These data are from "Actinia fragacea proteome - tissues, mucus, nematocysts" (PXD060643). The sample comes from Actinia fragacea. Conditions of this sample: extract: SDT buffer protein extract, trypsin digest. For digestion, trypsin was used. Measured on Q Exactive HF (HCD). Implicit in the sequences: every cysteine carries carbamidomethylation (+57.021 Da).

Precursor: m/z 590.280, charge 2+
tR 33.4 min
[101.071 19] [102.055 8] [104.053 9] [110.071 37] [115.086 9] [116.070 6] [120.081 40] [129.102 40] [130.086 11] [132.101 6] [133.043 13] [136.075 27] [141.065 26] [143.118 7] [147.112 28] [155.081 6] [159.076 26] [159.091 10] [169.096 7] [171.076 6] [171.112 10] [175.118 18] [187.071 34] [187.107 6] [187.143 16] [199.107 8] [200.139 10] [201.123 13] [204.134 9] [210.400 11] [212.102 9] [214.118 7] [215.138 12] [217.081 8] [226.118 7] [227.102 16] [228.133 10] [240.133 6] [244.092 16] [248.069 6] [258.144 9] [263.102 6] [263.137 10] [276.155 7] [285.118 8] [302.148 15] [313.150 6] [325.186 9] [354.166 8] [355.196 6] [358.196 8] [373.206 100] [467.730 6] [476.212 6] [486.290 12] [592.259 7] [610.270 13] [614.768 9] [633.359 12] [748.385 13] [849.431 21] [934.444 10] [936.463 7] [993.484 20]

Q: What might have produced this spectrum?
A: ADGSTDFLPEK (almost certain, 99%)

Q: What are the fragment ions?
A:
102.055	imm. E
120.081	imm. F
129.102	y1-H2O
130.086	y1-NH3
147.112	y1
159.076	a2
187.071	b2
199.107	internal-PE-CO
217.081	internal-TD
227.102	internal-PE
244.092	b3
258.144	y2-H2O
263.102	internal-DF
276.155	y2
355.196	y3-H2O
373.206	y3
486.290	y4
633.359	y5
748.385	y6
849.431	y7
936.463	y8
993.484	y9

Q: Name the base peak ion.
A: What appears at m/z 373.206 is y3, namely the last 3 residues (PEK), charge 1+.

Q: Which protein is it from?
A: Uncharacterized protein LOC116295164 (LOC116295164, A0A6P8I1K6, Actinia tenebrosa), residues 11 to 21.

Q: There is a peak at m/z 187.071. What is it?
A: The peak at m/z 187.071 comes from b2, that is, the first 2 residues (AD), charge 1+.

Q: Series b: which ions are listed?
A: b2 and b3.